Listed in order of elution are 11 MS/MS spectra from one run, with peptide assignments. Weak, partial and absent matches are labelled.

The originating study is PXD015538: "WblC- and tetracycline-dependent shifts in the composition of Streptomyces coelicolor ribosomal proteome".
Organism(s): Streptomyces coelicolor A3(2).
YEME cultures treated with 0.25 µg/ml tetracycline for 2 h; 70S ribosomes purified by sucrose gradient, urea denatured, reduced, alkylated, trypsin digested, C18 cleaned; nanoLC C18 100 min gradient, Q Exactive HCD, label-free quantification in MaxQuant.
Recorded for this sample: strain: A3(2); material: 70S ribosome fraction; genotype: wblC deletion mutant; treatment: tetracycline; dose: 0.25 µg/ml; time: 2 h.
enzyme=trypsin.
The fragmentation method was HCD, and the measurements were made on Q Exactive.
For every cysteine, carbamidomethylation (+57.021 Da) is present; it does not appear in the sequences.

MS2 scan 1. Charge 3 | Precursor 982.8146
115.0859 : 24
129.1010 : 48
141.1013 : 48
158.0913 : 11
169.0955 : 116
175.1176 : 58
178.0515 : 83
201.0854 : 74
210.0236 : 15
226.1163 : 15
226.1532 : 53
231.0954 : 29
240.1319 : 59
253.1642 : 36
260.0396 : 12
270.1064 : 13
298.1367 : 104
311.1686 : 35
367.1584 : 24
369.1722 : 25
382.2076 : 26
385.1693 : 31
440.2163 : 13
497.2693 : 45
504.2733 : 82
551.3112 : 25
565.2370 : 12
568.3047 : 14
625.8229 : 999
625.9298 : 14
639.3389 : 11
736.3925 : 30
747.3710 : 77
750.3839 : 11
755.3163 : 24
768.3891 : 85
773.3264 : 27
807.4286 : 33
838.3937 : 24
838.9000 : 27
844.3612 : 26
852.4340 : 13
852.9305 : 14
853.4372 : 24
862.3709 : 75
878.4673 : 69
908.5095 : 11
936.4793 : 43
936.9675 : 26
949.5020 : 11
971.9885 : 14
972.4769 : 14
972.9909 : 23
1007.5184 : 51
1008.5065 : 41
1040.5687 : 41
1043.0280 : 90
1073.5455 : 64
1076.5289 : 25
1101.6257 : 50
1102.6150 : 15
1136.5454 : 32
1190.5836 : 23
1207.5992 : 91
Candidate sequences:
1) KPQQQSAPAAEAPKAEAPAAAAPAESTGTEA: 90%
Peak assignments:
115.0859 : 24 ?
129.1010 : 48 ?
141.1013 : 48 ?
158.0913 : 11 ?
169.0955 : 116 b3-17^2
175.1176 : 58 ?
178.0515 : 83 ?
201.0854 : 74 y2-18
210.0236 : 15 ?
226.1163 : 15 ?
226.1532 : 53 b2
231.0954 : 29 ?
240.1319 : 59 internal APA
253.1642 : 36 ?
260.0396 : 12 ?
270.1064 : 13 ?
298.1367 : 104 internal EAP
311.1686 : 35 internal APAA
367.1584 : 24 ?
369.1722 : 25 internal PAAE
382.2076 : 26 internal PAAAA
385.1693 : 31 internal PAES
440.2163 : 13 ?
497.2693 : 45 internal PKAEA
504.2733 : 82 b10^2
551.3112 : 25 ?
565.2370 : 12 y6
568.3047 : 14 ?
625.8229 : 999 ?
625.9298 : 14 ?
639.3389 : 11 ?
736.3925 : 30 ?
747.3710 : 77 ?
750.3839 : 11 b7-18
755.3163 : 24 ?
768.3891 : 85 b7
773.3264 : 27 ?
807.4286 : 33 ?
838.3937 : 24 ?
838.9000 : 27 ?
844.3612 : 26 y9-18
852.4340 : 13 b17^2
852.9305 : 14 b17^2 iso1
853.4372 : 24 b17^2 iso2
862.3709 : 75 y9
878.4673 : 69 ?
908.5095 : 11 ?
936.4793 : 43 b9
936.9675 : 26 ?
949.5020 : 11 ?
971.9885 : 14 b20^2
972.4769 : 14 ?
972.9909 : 23 ?
1007.5184 : 51 b10
1008.5065 : 41 ?
1040.5687 : 41 ?
1043.0280 : 90 b22^2
1073.5455 : 64 ?
1076.5289 : 25 ?
1101.6257 : 50 ?
1102.6150 : 15 ?
1136.5454 : 32 b11
1190.5836 : 23 b12-17
1207.5992 : 91 b12

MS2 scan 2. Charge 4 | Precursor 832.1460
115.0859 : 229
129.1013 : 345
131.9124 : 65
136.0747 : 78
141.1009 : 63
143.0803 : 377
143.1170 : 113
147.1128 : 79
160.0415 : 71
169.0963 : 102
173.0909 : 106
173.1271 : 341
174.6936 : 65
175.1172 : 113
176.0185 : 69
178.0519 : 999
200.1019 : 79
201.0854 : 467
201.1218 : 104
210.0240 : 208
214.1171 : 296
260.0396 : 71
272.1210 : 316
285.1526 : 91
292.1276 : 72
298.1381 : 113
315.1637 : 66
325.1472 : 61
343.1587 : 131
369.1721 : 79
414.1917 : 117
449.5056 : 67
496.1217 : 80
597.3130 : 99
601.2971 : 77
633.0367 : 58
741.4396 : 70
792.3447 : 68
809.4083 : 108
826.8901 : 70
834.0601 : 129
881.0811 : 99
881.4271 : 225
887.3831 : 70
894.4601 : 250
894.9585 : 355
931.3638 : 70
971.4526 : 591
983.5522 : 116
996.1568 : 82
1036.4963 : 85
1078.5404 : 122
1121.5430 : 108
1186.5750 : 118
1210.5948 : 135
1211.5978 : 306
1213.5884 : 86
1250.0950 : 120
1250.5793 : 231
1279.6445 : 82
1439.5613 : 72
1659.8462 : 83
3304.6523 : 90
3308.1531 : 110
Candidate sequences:
1) AAAEAAAEAAGAETAKPAEESVGAAPEEQSAASRR: 90%
Peak assignments:
115.0859 : 229 a2
129.1013 : 345 ?
131.9124 : 65 ?
136.0747 : 78 ?
141.1009 : 63 ?
143.0803 : 377 b2
143.1170 : 113 ?
147.1128 : 79 ?
160.0415 : 71 ?
169.0963 : 102 ?
173.0909 : 106 ?
173.1271 : 341 ?
174.6936 : 65 ?
175.1172 : 113 y1
176.0185 : 69 ?
178.0519 : 999 ?
200.1019 : 79 internal AAG
201.0854 : 467 ?
201.1218 : 104 ?
210.0240 : 208 ?
214.1171 : 296 b3
260.0396 : 71 ?
272.1210 : 316 internal AAE
285.1526 : 91 ?
292.1276 : 72 ?
298.1381 : 113 internal PAE
315.1637 : 66 a4
325.1472 : 61 b4-18
343.1587 : 131 b4
369.1721 : 79 internal AAPE
414.1917 : 117 b5
449.5056 : 67 ?
496.1217 : 80 ?
597.3130 : 99 ?
601.2971 : 77 y11^2
633.0367 : 58 ?
741.4396 : 70 ?
792.3447 : 68 ?
809.4083 : 108 ?
826.8901 : 70 ?
834.0601 : 129 ?
881.0811 : 99 y27^3
881.4271 : 225 ?
887.3831 : 70 ?
894.4601 : 250 ?
894.9585 : 355 ?
931.3638 : 70 ?
971.4526 : 591 y19^2
983.5522 : 116 ?
996.1568 : 82 ?
1036.4963 : 85 ?
1078.5404 : 122 ?
1121.5430 : 108 y22^2
1186.5750 : 118 ?
1210.5948 : 135 ?
1211.5978 : 306 ?
1213.5884 : 86 ?
1250.0950 : 120 y25^2
1250.5793 : 231 ?
1279.6445 : 82 ?
1439.5613 : 72 ?
1659.8462 : 83 ?
3304.6523 : 90 ?
3308.1531 : 110 ?

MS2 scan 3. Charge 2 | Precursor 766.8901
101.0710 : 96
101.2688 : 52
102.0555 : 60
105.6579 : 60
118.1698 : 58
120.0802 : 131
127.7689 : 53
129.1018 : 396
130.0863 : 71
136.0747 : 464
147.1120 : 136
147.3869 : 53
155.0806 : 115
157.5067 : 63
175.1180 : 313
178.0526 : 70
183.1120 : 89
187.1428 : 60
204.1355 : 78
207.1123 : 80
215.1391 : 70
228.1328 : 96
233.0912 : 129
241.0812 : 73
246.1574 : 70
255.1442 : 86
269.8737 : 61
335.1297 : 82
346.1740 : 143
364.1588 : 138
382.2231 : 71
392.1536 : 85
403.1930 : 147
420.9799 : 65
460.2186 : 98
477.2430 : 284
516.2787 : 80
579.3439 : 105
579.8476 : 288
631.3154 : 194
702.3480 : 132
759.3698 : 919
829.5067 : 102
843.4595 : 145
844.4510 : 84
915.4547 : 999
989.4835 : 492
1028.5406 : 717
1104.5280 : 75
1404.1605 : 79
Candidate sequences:
1) GGYGGILGVGAGSASGPR: 90%
Peak assignments:
101.0710 : 96 ?
101.2688 : 52 ?
102.0555 : 60 ?
105.6579 : 60 ?
118.1698 : 58 ?
120.0802 : 131 ?
127.7689 : 53 ?
129.1018 : 396 ?
130.0863 : 71 ?
136.0747 : 464 immonium Y
147.1120 : 136 ?
147.3869 : 53 ?
155.0806 : 115 internal GP
157.5067 : 63 ?
175.1180 : 313 y1
178.0526 : 70 ?
183.1120 : 89 ?
187.1428 : 60 ?
204.1355 : 78 ?
207.1123 : 80 ?
215.1391 : 70 ?
228.1328 : 96 internal GGI
233.0912 : 129 ?
241.0812 : 73 ?
246.1574 : 70 ?
255.1442 : 86 y2-17
269.8737 : 61 ?
335.1297 : 82 b4
346.1740 : 143 ?
364.1588 : 138 a5
382.2231 : 71 ?
392.1536 : 85 b5
403.1930 : 147 ?
420.9799 : 65 ?
460.2186 : 98 ?
477.2430 : 284 ?
516.2787 : 80 ?
579.3439 : 105 ?
579.8476 : 288 ?
631.3154 : 194 y7
702.3480 : 132 y8
759.3698 : 919 y9
829.5067 : 102 ?
843.4595 : 145 ?
844.4510 : 84 ?
915.4547 : 999 y11
989.4835 : 492 ?
1028.5406 : 717 y12
1104.5280 : 75 ?
1404.1605 : 79 ?

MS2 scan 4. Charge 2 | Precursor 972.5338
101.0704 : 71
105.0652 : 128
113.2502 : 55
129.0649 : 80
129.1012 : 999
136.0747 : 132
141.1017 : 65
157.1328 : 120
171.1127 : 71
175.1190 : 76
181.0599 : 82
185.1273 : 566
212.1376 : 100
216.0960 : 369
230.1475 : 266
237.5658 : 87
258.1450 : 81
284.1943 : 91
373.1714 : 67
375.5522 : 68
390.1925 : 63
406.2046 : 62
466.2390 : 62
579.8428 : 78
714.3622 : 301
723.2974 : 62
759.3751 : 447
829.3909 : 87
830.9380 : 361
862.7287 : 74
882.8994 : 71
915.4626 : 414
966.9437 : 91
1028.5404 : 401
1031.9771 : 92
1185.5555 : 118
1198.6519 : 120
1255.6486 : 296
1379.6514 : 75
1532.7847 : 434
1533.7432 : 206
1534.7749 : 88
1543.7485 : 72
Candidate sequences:
1) ALVKGGYGGILGVGAGSASGPR: 90%
Peak assignments:
101.0704 : 71 internal GA-28
105.0652 : 128 ?
113.2502 : 55 ?
129.0649 : 80 internal GA
129.1012 : 999 ?
136.0747 : 132 immonium Y
141.1017 : 65 ?
157.1328 : 120 a2
171.1127 : 71 internal GI
175.1190 : 76 y1
181.0599 : 82 ?
185.1273 : 566 b2
212.1376 : 100 ?
216.0960 : 369 internal AGS
230.1475 : 266 ?
237.5658 : 87 ?
258.1450 : 81 ?
284.1943 : 91 b3
373.1714 : 67 ?
375.5522 : 68 ?
390.1925 : 63 ?
406.2046 : 62 internal KGGY
466.2390 : 62 ?
579.8428 : 78 ?
714.3622 : 301 ?
723.2974 : 62 ?
759.3751 : 447 y9
829.3909 : 87 ?
830.9380 : 361 y19^2
862.7287 : 74 ?
882.8994 : 71 ?
915.4626 : 414 y11
966.9437 : 91 ?
1028.5404 : 401 y12
1031.9771 : 92 ?
1185.5555 : 118 ?
1198.6519 : 120 y14
1255.6486 : 296 ?
1379.6514 : 75 ?
1532.7847 : 434 y18
1533.7432 : 206 ?
1534.7749 : 88 ?
1543.7485 : 72 ?

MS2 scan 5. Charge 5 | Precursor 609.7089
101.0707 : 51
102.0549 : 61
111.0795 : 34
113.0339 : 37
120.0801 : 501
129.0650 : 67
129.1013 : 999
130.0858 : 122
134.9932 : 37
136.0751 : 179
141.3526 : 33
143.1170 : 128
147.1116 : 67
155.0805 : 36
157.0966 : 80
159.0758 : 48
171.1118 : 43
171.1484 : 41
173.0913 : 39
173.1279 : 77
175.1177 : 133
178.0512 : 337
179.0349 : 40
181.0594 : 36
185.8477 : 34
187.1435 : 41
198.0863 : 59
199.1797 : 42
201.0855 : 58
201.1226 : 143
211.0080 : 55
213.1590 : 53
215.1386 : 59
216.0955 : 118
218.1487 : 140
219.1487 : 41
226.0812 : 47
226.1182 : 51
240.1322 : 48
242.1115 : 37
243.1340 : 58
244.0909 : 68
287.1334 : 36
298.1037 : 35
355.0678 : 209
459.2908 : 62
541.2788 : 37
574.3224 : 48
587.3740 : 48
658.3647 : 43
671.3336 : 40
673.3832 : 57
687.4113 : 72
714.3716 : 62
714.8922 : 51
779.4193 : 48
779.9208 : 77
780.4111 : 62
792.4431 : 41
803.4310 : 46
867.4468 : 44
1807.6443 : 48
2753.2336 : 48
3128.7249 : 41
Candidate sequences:
1) TNAENEFVTIKKDVDGAYM[Oxidation]TKVDLQAK: 90%
Peak assignments:
101.0707 : 51 immonium Q
102.0549 : 61 immonium E
111.0795 : 34 ?
113.0339 : 37 ?
120.0801 : 501 immonium F
129.0650 : 67 ?
129.1013 : 999 y1-18
130.0858 : 122 y1-17
134.9932 : 37 ?
136.0751 : 179 immonium Y
141.3526 : 33 ?
143.1170 : 128 ?
147.1116 : 67 y1
155.0805 : 36 ?
157.0966 : 80 ?
159.0758 : 48 ?
171.1118 : 43 ?
171.1484 : 41 ?
173.0913 : 39 ?
173.1279 : 77 ?
175.1177 : 133 ?
178.0512 : 337 ?
179.0349 : 40 ?
181.0594 : 36 ?
185.8477 : 34 ?
187.1435 : 41 ?
198.0863 : 59 b2-18
199.1797 : 42 ?
201.0855 : 58 ?
201.1226 : 143 y2-17
211.0080 : 55 ?
213.1590 : 53 ?
215.1386 : 59 ?
216.0955 : 118 b2
218.1487 : 140 y2
219.1487 : 41 ?
226.0812 : 47 ?
226.1182 : 51 ?
240.1322 : 48 ?
242.1115 : 37 ?
243.1340 : 58 ?
244.0909 : 68 internal DGA
287.1334 : 36 b3
298.1037 : 35 ?
355.0678 : 209 ?
459.2908 : 62 y4
541.2788 : 37 ?
574.3224 : 48 y5
587.3740 : 48 ?
658.3647 : 43 ?
671.3336 : 40 ?
673.3832 : 57 y6
687.4113 : 72 ?
714.3716 : 62 ?
714.8922 : 51 ?
779.4193 : 48 ?
779.9208 : 77 ?
780.4111 : 62 ?
792.4431 : 41 ?
803.4310 : 46 ?
867.4468 : 44 ?
1807.6443 : 48 ?
2753.2336 : 48 ?
3128.7249 : 41 ?

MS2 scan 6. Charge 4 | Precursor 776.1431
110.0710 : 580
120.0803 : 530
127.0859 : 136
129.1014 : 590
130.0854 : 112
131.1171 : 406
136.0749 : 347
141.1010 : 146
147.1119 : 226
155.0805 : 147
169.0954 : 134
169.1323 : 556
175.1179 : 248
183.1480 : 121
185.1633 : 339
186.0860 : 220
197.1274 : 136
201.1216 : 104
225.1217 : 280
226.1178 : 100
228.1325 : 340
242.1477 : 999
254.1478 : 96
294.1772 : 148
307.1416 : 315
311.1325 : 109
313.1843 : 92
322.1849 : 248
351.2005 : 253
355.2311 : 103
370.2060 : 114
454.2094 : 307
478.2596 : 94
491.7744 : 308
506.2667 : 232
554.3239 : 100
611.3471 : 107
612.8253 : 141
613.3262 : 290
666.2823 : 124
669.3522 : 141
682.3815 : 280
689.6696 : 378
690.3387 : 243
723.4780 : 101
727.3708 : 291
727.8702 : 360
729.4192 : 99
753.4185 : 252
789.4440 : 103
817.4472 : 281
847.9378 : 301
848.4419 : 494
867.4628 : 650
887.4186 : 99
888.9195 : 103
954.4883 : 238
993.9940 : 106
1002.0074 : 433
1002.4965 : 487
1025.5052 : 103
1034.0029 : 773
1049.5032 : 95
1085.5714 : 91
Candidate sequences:
1) LQIQAGAANPAPPVGPALGQHGVNIM[Oxidation]EFCK: 90%
Peak assignments:
110.0710 : 580 immonium H
120.0803 : 530 immonium F
127.0859 : 136 ?
129.1014 : 590 y1-18
130.0854 : 112 y1-17
131.1171 : 406 ?
136.0749 : 347 ?
141.1010 : 146 ?
147.1119 : 226 y1
155.0805 : 147 ?
169.0954 : 134 ?
169.1323 : 556 ?
175.1179 : 248 ?
183.1480 : 121 ?
185.1633 : 339 ?
186.0860 : 220 ?
197.1274 : 136 ?
201.1216 : 104 ?
225.1217 : 280 b2-17
226.1178 : 100 internal GPA
228.1325 : 340 ?
242.1477 : 999 b2
254.1478 : 96 internal PVG
294.1772 : 148 internal PPV
307.1416 : 315 y2
311.1325 : 109 ?
313.1843 : 92 internal IQA
322.1849 : 248 ?
351.2005 : 253 internal PPVG
355.2311 : 103 b3
370.2060 : 114 internal QIQ
454.2094 : 307 y3
478.2596 : 94 ?
491.7744 : 308 ?
506.2667 : 232 ?
554.3239 : 100 b5
611.3471 : 107 b6
612.8253 : 141 ?
613.3262 : 290 ?
666.2823 : 124 y5-64
669.3522 : 141 ?
682.3815 : 280 b7
689.6696 : 378 y19^3
690.3387 : 243 ?
723.4780 : 101 ?
727.3708 : 291 ?
727.8702 : 360 ?
729.4192 : 99 ?
753.4185 : 252 b8
789.4440 : 103 ?
817.4472 : 281 ?
847.9378 : 301 ?
848.4419 : 494 ?
867.4628 : 650 b9
887.4186 : 99 y16^2
888.9195 : 103 ?
954.4883 : 238 ?
993.9940 : 106 ?
1002.0074 : 433 y19-64^2
1002.4965 : 487 ?
1025.5052 : 103 ?
1034.0029 : 773 y19^2
1049.5032 : 95 y9-64
1085.5714 : 91 ?

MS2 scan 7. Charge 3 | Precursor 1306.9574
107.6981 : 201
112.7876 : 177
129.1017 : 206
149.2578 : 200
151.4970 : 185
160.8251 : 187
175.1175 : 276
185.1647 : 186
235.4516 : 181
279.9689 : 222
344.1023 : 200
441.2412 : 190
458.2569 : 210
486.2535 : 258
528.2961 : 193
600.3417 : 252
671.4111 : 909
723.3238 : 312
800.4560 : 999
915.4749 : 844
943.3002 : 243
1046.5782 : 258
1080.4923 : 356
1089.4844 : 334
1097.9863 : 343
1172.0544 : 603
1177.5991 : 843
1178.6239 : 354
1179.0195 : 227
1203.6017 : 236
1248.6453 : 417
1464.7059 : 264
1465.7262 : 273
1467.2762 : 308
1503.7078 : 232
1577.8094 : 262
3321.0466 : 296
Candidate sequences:
1) VLDSAIANAAHNYDHTDADSLFISEAYVDEGPTLKR: 90%
Peak assignments:
107.6981 : 201 ?
112.7876 : 177 ?
129.1017 : 206 ?
149.2578 : 200 ?
151.4970 : 185 ?
160.8251 : 187 ?
175.1175 : 276 y1
185.1647 : 186 a2
235.4516 : 181 ?
279.9689 : 222 ?
344.1023 : 200 ?
441.2412 : 190 ?
458.2569 : 210 y8^2
486.2535 : 258 b5
528.2961 : 193 ?
600.3417 : 252 ?
671.4111 : 909 y6
723.3238 : 312 ?
800.4560 : 999 y7
915.4749 : 844 y8
943.3002 : 243 ?
1046.5782 : 258 ?
1080.4923 : 356 ?
1089.4844 : 334 b21-17^2
1097.9863 : 343 b21^2
1172.0544 : 603 ?
1177.5991 : 843 b12
1178.6239 : 354 ?
1179.0195 : 227 ?
1203.6017 : 236 ?
1248.6453 : 417 y11
1464.7059 : 264 y13
1465.7262 : 273 ?
1467.2762 : 308 ?
1503.7078 : 232 ?
1577.8094 : 262 y14
3321.0466 : 296 ?

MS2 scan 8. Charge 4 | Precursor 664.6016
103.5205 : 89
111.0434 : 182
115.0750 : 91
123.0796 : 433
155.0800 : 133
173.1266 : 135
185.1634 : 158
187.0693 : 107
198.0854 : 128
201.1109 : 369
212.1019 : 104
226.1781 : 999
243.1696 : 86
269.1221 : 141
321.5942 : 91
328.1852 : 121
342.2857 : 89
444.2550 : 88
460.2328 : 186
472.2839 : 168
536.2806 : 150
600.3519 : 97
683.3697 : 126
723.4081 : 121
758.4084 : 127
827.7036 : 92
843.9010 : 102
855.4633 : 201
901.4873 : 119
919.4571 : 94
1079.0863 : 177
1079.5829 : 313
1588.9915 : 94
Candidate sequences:
1) LVDIGEAVGIIAAQSIGEPGTQLTM[Oxidation]R: 60%
2) something unlisted: 40%
Peak assignments:
103.5205 : 89 ?
111.0434 : 182 ?
115.0750 : 91 ?
123.0796 : 433 ?
155.0800 : 133 ?
173.1266 : 135 ?
185.1634 : 158 a2
187.0693 : 107 ?
198.0854 : 128 ?
201.1109 : 369 ?
212.1019 : 104 y3^2
226.1781 : 999 ?
243.1696 : 86 ?
269.1221 : 141 ?
321.5942 : 91 ?
328.1852 : 121 b3
342.2857 : 89 ?
444.2550 : 88 ?
460.2328 : 186 y8^2
472.2839 : 168 y4-64
536.2806 : 150 y4
600.3519 : 97 ?
683.3697 : 126 ?
723.4081 : 121 ?
758.4084 : 127 y7-64
827.7036 : 92 ?
843.9010 : 102 ?
855.4633 : 201 y8-64
901.4873 : 119 y17^2
919.4571 : 94 y8
1079.0863 : 177 ?
1079.5829 : 313 ?
1588.9915 : 94 ?

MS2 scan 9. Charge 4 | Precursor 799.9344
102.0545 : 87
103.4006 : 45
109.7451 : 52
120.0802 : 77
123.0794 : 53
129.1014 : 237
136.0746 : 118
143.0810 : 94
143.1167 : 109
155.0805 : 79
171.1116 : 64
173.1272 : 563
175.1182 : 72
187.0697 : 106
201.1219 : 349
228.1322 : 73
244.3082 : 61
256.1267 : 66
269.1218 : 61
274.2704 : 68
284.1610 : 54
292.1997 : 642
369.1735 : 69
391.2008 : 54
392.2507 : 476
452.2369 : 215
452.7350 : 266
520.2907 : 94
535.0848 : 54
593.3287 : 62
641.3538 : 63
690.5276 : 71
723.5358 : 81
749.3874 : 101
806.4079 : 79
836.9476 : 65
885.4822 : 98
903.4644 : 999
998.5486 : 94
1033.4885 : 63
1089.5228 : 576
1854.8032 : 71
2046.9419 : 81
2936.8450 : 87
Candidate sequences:
1) SLATGKLVDIGEAVGIIAAQSIGEPGTQLTMR: 90%
Peak assignments:
102.0545 : 87 immonium E
103.4006 : 45 ?
109.7451 : 52 ?
120.0802 : 77 ?
123.0794 : 53 ?
129.1014 : 237 ?
136.0746 : 118 ?
143.0810 : 94 internal AA
143.1167 : 109 internal IG-28
155.0805 : 79 internal PG
171.1116 : 64 internal IG
173.1272 : 563 a2
175.1182 : 72 y1
187.0697 : 106 internal GE
201.1219 : 349 b2
228.1322 : 73 internal AVG
244.3082 : 61 ?
256.1267 : 66 internal PGT
269.1218 : 61 ?
274.2704 : 68 ?
284.1610 : 54 ?
292.1997 : 642 ?
369.1735 : 69 ?
391.2008 : 54 ?
392.2507 : 476 ?
452.2369 : 215 y8^2
452.7350 : 266 ?
520.2907 : 94 y4
535.0848 : 54 ?
593.3287 : 62 ?
641.3538 : 63 ?
690.5276 : 71 ?
723.5358 : 81 ?
749.3874 : 101 y6
806.4079 : 79 y7
836.9476 : 65 y16^2
885.4822 : 98 b9
903.4644 : 999 y8
998.5486 : 94 y20-17^2
1033.4885 : 63 ?
1089.5228 : 576 y10
1854.8032 : 71 ?
2046.9419 : 81 ?
2936.8450 : 87 ?

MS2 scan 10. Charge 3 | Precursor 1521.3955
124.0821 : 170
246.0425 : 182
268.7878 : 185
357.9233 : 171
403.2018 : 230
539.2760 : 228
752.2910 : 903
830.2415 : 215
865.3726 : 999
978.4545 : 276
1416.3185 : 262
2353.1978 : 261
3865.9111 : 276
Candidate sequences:
1) VDSLTDEIKFFKCLYEGEITQIQSHISDTSIVLSM[Oxidation]DNNR: 60%
2) something unlisted: 40%
Peak assignments:
124.0821 : 170 ?
246.0425 : 182 ?
268.7878 : 185 ?
357.9233 : 171 ?
403.2018 : 230 y3
539.2760 : 228 y9^2
752.2910 : 903 y6
830.2415 : 215 ?
865.3726 : 999 y7
978.4545 : 276 ?
1416.3185 : 262 ?
2353.1978 : 261 ?
3865.9111 : 276 ?

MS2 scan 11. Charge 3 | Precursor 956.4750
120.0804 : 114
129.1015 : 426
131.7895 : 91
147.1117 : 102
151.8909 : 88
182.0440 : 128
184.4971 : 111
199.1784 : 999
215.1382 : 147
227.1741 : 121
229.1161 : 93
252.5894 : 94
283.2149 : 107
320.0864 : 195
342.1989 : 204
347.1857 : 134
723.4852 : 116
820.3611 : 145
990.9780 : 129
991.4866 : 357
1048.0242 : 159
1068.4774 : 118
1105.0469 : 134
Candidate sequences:
1) ILDM[Oxidation]GDLLTLIEQAEKTFSQEEAEK: 90%
Peak assignments:
120.0804 : 114 immonium F
129.1015 : 426 y1-18
131.7895 : 91 ?
147.1117 : 102 y1
151.8909 : 88 ?
182.0440 : 128 ?
184.4971 : 111 ?
199.1784 : 999 a2
215.1382 : 147 internal LT
227.1741 : 121 b2
229.1161 : 93 internal LD
252.5894 : 94 ?
283.2149 : 107 ?
320.0864 : 195 internal DM[Oxidation]G
342.1989 : 204 b3
347.1857 : 134 y3
723.4852 : 116 ?
820.3611 : 145 y7
990.9780 : 129 y17^2
991.4866 : 357 ?
1048.0242 : 159 ?
1068.4774 : 118 y9
1105.0469 : 134 ?